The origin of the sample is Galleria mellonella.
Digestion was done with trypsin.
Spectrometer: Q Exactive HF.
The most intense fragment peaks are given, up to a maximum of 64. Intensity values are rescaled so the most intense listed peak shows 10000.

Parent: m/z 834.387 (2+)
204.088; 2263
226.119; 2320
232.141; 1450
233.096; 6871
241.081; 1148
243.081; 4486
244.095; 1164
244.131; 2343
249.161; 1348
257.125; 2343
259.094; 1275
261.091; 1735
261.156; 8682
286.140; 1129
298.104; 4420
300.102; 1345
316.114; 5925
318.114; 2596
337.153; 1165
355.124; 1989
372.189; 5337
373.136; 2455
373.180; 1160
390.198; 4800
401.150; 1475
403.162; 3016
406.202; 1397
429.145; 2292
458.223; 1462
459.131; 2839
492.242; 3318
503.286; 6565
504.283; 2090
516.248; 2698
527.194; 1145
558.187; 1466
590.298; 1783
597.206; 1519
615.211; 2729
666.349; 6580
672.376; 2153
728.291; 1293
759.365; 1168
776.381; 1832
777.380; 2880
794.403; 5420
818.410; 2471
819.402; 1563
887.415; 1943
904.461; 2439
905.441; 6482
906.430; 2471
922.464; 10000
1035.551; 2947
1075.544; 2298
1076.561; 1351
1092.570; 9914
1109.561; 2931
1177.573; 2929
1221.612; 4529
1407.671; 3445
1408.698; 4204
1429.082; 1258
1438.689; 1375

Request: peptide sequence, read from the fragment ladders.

Charge 2+ and m/z 834.387 put the neutral mass of the precursor at 1666.759 Da.

From the C-terminus, the y series, with water plus one proton (19.018) as its origin:
y2 261.156: +242.138 = a gap (could be E + L/I, or K + N, in either order)
y3 390.198: +129.042 = E
y4 503.286: +113.088 = L/I
y5 666.349: +163.063 = Y
y6 794.403: +128.054 = Q
y7 922.464: +128.061 = Q
y8 1035.551: +113.087 = L/I
y9 1092.570: +57.019 = G
y10 1221.612: +129.042 = E
y12 1407.671: +186.059 = a gap (could be A + D, or E + G, in either order)
Remainder from the last y ion to MH+: 260.10 = a gap (could be E + M, in either order)

The b-ion series, read from the N-terminus, with a start of 1.007 (one proton):
b2 261.091: +260.084 = a gap (could be E + M, in either order)
b3 318.114: +57.023 = G

From b 318.114, y 1221.612 and the neutral mass: 129.05 = E

That gives [gap 260.084]GEEGLQQYLE[gap 242.138]; these steps do not settle the rest. L = Leu or Ile.

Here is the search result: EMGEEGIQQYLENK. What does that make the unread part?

260.084 Da is EM, whose residues add up to 260.083.
242.138 Da is NK, whose residues add up to 242.138.
Peptide mass: 1666.751 Da (calculated).

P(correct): 99%
Assignments: 922.464 y7, 1092.570 y9, 261.156 y2, 233.096 a2, 666.349 y5, 503.286 y4, 905.441 y7-NH3, 316.114 int GEE, 794.403 y6, 372.189 y3-H2O, 390.198 y3, 1221.612 y10, 243.081 b2-H2O, 298.104 int GEE-H2O, 1407.671 y12, 1035.551 y8, 777.380 y6-NH3, 615.211 b6-H2O, 318.114 b3, 373.136 int GEEG, 904.461 y7-H2O, 244.131 y2-NH3, 257.125 int QQ, 1075.544 y9-NH3, 429.145 b4-H2O, 261.091 b2, 558.187 b5-H2O, 300.102 b3-H2O, 728.291 b7-H2O, 259.094 int EE, 244.095 int EN, 241.081 int EE-H2O